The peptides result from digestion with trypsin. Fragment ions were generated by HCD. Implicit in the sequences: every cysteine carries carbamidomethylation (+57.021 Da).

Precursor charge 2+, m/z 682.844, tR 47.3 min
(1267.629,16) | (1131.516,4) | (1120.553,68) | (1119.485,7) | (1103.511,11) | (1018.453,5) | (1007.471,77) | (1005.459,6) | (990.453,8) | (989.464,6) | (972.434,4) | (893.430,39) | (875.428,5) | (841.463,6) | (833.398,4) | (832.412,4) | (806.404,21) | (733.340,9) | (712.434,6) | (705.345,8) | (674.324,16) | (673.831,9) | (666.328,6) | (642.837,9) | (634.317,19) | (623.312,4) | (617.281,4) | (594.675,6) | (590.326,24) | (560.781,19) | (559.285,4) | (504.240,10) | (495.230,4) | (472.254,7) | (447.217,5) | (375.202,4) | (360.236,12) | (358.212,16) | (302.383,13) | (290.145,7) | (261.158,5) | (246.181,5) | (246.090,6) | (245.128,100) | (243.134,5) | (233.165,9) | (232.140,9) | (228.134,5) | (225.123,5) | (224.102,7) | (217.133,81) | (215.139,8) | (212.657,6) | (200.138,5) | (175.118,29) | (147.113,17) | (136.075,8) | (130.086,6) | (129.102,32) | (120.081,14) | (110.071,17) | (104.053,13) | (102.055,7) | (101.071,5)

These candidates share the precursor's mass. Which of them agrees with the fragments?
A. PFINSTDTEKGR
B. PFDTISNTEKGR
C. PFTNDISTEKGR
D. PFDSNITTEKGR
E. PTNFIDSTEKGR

Answer: A
Matched b and y ions per candidate: 19 for A, 10 for B, 10 for C, 11 for D and 7 for E.

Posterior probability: 0.99
Ion assignments: 102.055: imm. E, 120.081: imm. F, 175.118: y(1)+, 200.138: internal IN-CO, 217.133: a(2)+, 228.134: internal IN, 232.140: y(2)+, 233.165: internal FI-CO, 245.128: b(2)+, 261.158: internal FI, 358.212: b(3)+, 360.236: y(3)+, 375.202: internal FIN, 447.217: y(8)++, 472.254: b(4)+, 495.230: y(9)-H2O++, 504.240: y(9)++, 559.285: b(5)+, 560.781: y(10)++, 590.326: y(5)+, 634.317: y(11)++, 673.831: parent-H2O++, 674.324: parent-NH3++, 705.345: y(6)+, 806.404: y(7)+, 875.428: y(8)-H2O+, 893.430: y(8)+, 989.464: y(9)-H2O+, 990.453: y(9)-NH3+, 1005.459: b(9)+, 1007.471: y(9)+, 1120.553: y(10)+, 1267.629: y(11)+